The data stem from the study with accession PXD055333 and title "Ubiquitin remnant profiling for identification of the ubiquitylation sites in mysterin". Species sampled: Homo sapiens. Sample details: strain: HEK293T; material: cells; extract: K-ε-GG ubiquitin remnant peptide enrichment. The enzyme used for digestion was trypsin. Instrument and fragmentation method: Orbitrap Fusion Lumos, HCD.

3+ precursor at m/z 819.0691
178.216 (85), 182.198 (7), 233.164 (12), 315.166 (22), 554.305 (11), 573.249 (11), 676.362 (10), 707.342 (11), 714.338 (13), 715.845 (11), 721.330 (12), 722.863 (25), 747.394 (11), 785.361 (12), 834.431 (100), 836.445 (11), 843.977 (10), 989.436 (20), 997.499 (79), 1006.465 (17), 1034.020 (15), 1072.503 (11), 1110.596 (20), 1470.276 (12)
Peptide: FIEHGEFEK(gg)NLYGTSIDSVR
Estimated probability: 90%
Modified residues: a diglycine remnant of ubiquitin on K9
Calculated mass: 2454.1816 Da
Precursor error: +1.6 ppm
Share of listed intensity explained: 40%
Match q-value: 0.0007
Species: Homo sapiens
Neutral mass: 2454.185 Da
Residues whose order the peaks leave open: F1-E8, K9-L11, G13-T14, S15-R20
Peak annotations: 676.362 y_6, 834.431 y_8 +GT, 997.499 y_9 +Y, 989.436 b_8, 233.164 a_2